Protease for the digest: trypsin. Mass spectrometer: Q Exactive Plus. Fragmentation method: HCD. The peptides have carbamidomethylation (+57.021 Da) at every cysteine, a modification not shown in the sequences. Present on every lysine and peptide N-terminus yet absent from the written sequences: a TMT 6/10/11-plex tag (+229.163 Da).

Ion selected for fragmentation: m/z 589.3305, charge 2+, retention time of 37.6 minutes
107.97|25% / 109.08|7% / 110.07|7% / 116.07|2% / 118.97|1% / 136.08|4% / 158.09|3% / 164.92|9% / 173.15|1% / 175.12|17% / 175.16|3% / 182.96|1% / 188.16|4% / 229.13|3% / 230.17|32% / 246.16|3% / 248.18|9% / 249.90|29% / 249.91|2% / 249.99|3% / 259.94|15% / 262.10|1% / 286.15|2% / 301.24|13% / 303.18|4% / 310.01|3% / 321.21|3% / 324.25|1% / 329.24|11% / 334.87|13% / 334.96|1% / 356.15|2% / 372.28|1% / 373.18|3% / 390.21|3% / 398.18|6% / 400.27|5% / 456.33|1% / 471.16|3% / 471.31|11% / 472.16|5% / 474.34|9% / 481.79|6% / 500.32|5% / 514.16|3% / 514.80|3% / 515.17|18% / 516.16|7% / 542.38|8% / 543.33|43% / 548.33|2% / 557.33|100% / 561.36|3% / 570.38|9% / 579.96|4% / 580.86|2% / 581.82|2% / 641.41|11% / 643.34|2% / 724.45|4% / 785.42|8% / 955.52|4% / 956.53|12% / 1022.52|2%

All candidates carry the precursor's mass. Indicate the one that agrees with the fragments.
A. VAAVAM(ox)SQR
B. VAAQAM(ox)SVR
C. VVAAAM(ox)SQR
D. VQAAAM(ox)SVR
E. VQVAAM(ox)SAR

VAAVAM(ox)SQR, labeled A. Matches among the b and y ions: 8 for A, 4 for B, 6 for C, 2 for D and 3 for E.

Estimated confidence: 0.99
Peak identities: 158.09 y1-NH3; 175.12 y1; 230.17 whole tag; 286.15 y2-NH3; 301.24 a1; 303.18 y2; 329.24 b1; 372.28 a2; 373.18 y3-NH3; 390.21 y3; 400.27 b2; 471.31 b3; 542.38 a4; 557.33 precursor-CH4SO(2+); 570.38 b4; 641.41 b5; 643.34 y6-CH4SO; 724.45 b6-CH4SO; 785.42 y8-CH4SO